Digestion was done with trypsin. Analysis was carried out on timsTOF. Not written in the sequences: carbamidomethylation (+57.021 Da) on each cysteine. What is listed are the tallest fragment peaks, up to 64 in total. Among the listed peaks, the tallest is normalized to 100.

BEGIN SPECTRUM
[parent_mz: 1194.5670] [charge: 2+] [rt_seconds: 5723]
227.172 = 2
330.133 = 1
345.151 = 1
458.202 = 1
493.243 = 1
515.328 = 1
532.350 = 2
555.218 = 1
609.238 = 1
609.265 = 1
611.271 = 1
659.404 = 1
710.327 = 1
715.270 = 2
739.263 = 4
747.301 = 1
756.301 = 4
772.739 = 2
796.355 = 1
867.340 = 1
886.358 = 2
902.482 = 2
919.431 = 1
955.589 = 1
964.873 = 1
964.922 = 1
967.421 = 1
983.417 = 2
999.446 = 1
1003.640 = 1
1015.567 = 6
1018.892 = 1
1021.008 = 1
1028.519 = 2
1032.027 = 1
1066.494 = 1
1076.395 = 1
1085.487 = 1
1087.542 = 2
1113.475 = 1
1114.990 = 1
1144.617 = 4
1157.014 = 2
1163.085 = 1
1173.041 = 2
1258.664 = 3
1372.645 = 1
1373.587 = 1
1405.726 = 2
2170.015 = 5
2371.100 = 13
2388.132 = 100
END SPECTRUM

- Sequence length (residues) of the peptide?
  21 residues in total.

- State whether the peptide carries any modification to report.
  Yes, as follows: oxidation on M6.

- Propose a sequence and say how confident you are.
  AFEFNM(ox)QVFNELDQAGSLLAK
Assignment confidence: secure, 99%

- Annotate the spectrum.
  609.265 b5, 659.404 y7, 739.263 b6-NH3, 756.301 b6, 867.340 b7-NH3, 902.482 y9, 919.431 b8-CH4SO, 983.417 b8, 1015.567 y10, 1021.008 y18^2+, 1066.494 b9-CH4SO, 1113.475 b9-NH3, 1144.617 y11, 1258.664 y12, 1373.587 b11, 1405.726 y13, 2170.015 y19, 2388.132 precursor

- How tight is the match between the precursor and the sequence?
  Theory gives m/z 1194.5807; the error is then -11.4 ppm.

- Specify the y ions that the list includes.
  y7, y9, y10, y11, y12, y13, y18 and y19.

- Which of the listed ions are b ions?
  b5, b6, b8 and b11.

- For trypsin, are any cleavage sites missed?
  The peptide contains none.